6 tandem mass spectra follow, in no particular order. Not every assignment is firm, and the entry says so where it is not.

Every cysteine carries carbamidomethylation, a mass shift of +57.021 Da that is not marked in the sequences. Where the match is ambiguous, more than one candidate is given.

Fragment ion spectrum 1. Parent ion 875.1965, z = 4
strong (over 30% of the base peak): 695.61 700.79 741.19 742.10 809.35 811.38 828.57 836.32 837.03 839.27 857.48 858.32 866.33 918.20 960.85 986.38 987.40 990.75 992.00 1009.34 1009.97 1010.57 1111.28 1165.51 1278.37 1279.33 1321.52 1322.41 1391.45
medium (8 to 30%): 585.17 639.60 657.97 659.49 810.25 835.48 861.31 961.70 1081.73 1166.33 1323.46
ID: AALDVFEDEPYM(+15.99)KPGLSDLPNAVVVPHIASASK at M+1, 0.35
Peak assignments:
mz,ion
1009.97,y28+++
918.20,y26+++
809.35,y16++
986.38,y20++
700.79,y21+++
861.31,b8

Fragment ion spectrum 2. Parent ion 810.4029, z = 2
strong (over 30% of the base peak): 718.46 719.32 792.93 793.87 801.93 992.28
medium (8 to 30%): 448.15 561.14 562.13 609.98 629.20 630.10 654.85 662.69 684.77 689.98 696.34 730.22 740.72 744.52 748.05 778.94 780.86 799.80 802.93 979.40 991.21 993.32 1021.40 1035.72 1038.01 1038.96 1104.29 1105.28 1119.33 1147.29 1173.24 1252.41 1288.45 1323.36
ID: AILAM(+15.99)IDEGELDWK, 0.99
Elemental formula: C72H114N16O24S
Protein: inorganic diphosphatase (KP509_30G003600, A0A8T2R073)
Cleavage: one end was not made by the enzyme
Residues the ladder does not order: A1-I2, L3-M5, D7-E10, D12-K14
Peak assignments:
mz,ion
718.46,y12++
991.21,y8
730.22,y6-NH3
1104.29,y9
448.15,y3
629.20,b6
561.14,y4

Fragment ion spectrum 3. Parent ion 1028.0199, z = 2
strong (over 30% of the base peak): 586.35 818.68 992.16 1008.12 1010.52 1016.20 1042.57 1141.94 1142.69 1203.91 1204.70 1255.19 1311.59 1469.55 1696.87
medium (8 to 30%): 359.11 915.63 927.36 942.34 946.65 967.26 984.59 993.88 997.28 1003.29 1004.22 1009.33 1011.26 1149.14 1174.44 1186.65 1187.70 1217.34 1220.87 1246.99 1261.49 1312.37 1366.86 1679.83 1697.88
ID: not identified

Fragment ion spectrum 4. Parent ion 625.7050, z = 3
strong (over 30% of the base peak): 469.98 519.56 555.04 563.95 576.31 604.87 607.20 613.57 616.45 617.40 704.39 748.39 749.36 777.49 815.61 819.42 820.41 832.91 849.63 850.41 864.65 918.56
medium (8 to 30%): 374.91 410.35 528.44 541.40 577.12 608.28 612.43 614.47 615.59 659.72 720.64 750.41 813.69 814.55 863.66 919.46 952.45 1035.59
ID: KVLVVTNTTVAPLYLDK at M+1, 0.85
Elemental formula: C87H148N20O25
Protein: 3-dehydroquinate synthase, chloroplastic (KP509_12G093200, A0A8T2TL65)
Residues the ladder does not order: K1-T9, P12-D16
Peak assignments:
mz,ion
819.42,y7
748.39,y6
563.95,b11++
918.56,y8
820.41,y7 M+1
864.65,b16++
919.46,y8 M+1
612.43,b12++ or a6
528.44,b10++
374.91,y6++ or y3
410.35,y7++

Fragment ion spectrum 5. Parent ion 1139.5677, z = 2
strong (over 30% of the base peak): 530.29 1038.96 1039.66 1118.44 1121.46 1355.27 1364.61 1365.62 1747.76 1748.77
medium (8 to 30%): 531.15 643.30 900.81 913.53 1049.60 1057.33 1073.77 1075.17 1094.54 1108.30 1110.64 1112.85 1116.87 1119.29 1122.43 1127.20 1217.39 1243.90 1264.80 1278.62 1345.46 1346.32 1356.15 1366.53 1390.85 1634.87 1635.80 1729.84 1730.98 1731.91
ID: STLELVNGVSFGSLDDIPGDGGK at M+1, 0.60
Peak assignments:
mz,ion
530.29,y6
1364.61,y14
1747.76,b17
1748.77,b17 M+1
1365.62,y14 M+1
1730.98,b17-NH3
1073.77,y11
1634.87,y17 or b16
1729.84,b17-H2O
913.53,b9
643.30,y7 or b6
531.15,y6 M+1
1731.91,b17-NH3 M+1

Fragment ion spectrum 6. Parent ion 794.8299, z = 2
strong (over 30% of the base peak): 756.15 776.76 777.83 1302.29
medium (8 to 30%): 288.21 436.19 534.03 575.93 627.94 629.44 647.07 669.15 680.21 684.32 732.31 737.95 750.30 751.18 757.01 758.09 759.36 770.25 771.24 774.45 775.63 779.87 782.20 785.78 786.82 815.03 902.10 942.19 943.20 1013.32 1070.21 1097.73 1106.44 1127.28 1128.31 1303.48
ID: SSASEGGAWSTDYDR, 0.99
Elemental formula: C65H93N19O28
Cleavage: one end was not made by the enzyme
Residues the ladder does not order: S2-E5, T11-R15
Peak assignments:
mz,ion
756.15,y6
785.78,prec-H2O++
942.19,y7
751.18,y14++
647.07,b8
575.93,b7
1127.28,y10
1013.32,y8
669.15,y5
757.01,y6 M+1
1070.21,y9

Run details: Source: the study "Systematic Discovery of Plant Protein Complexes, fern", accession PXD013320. This one is from Ceratopteris richardii. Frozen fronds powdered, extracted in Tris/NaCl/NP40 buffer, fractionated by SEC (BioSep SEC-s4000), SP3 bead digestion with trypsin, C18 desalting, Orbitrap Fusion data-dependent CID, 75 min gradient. Protease: trypsin. MS instrument: Orbitrap Fusion. Fragment masses are of low resolution, good to about 0.5 m/z.